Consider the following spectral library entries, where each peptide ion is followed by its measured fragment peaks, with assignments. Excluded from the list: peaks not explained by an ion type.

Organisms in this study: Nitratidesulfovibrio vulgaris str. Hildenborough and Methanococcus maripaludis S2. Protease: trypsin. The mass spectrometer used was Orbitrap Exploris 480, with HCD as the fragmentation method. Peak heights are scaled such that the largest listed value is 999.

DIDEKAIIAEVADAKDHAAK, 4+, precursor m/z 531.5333
102.055 64 imm E
129.103 323 y1-H2O
130.087 48 y1-NH3
147.113 98 y1
157.135 57 internal-AI-CO
173.093 85 internal-AE-CO
185.129 57 internal-AI
201.089 167 internal-AE
201.124 999 a2
218.150 75 y2
229.119 127 b2
271.178 57 y3-H2O
289.188 47 y3
300.157 94 internal-AEV
314.174 45 internal-IAE
370.708 132 y7^2
426.252 108 y4
428.219 87 y8^2
444.207 76 internal-DEKA
463.741 250 y9^2
504.268 44 y10-H2O^2
513.274 320 y10^2
541.275 90 y5
550.979 47 y16^3
568.789 123 y11-H2O^2
577.796 214 y11^2
593.993 45 y17^3
601.283 72 b5
604.310 55 y12-H2O^2
613.315 582 y12^2
632.337 319 y18^3
654.316 54 b6-H2O
669.373 97 y6
669.855 200 y13^2
672.322 317 b6
726.401 83 y14^2
740.408 120 y7
761.916 141 y15^2
785.409 358 b7
855.437 206 y8
898.489 42 b8
926.476 282 y9
1025.541 78 y10
Chance of being right: 0.99

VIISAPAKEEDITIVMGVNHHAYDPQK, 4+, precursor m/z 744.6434
129.103 170 y1-H2O
147.114 68 y1
183.114 49 internal-IS-H2O
185.166 999 a2
187.145 71 internal-IT-CO
201.124 71 internal-IS
213.161 691 b2
215.140 56 internal-IT
226.120 142 internal-PQ
297.194 101 internal-PAK
326.246 91 b3
372.226 998 y3
466.306 67 b5-H2O
555.268 59 y9^2
633.308 231 y11^2
675.377 99 b13-H2O^2
684.382 59 b13^2
698.827 370 y12^2
721.355 84 y6
748.363 403 y13^2
775.382 53 y20^3
804.905 176 y14^2
831.422 456 y22^3
855.107 150 y23^3
855.429 379 y15^2
858.415 120 y7
884.097 291 y24^3
884.433 518 y24^3 iso1
921.793 466 y25^3
995.476 57 y8
1098.534 120 y19^2
1109.522 74 y9
1153.613 185 b11
1265.600 85 y11
1349.743 63 b13-H2O
1396.654 68 y12
Chance of being right: 0.99

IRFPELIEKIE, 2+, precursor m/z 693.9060
102.055 98 imm E
120.081 56 imm F
148.061 30 y1
240.135 364 internal-EK-H2O
243.135 33 y2-H2O
253.166 64 b2-NH3
258.145 98 internal-EK
261.145 170 y2
270.191 44 b2
371.232 81 y3-H2O
378.724 33 b6^2
389.240 123 y3
417.261 25 b3
435.266 34 b7^2
518.284 77 y4
563.839 72 b9^2
611.373 223 b10-H2O^2
620.378 527 b10^2
643.356 138 b5
684.897 86 parent-H2O^2
756.442 330 b6
841.535 154 a7
869.525 648 b7
970.573 152 a8
998.570 999 b8
1126.662 430 b9
Chance of being right: 0.99

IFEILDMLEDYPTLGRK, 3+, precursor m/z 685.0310
102.055 45 imm E
104.053 102 imm M
120.081 606 imm F
129.103 61 y1-H2O
136.076 196 imm Y
199.181 57 internal-IL-CO
215.140 189 internal-TL
219.081 47 internal-DM-CO
227.177 42 internal-IL
229.119 92 internal-LD
233.166 999 a2
243.135 189 internal-EI
247.077 77 internal-DM
249.125 92 internal-FE-CO
261.161 508 b2
277.120 300 internal-FE
336.214 124 y6^2
338.209 41 internal-EIL-H2O
342.203 108 internal-ILD
356.221 42 internal-EIL
358.162 61 internal-LED
360.161 182 internal-LDM
360.237 158 y3
390.204 486 b3
417.746 56 y7^2
471.247 115 internal-EILD
473.246 74 internal-ILDM
473.324 61 y4
489.204 109 internal-DMLE
503.289 99 b4
596.325 107 y10^2
661.847 148 y11^2
671.423 848 y6
719.359 242 y12^2
775.902 388 y13^2
832.445 246 y14^2
834.487 606 y7
862.441 47 b7
887.962 90 y15-H2O^2
896.967 310 y15^2
949.515 410 y8
970.499 218 y16^2
1060.553 56 y9-H2O
1078.558 539 y9
1191.644 315 y10
1322.682 121 y11
1437.708 203 y12
1550.790 88 y13
Chance of being right: 0.99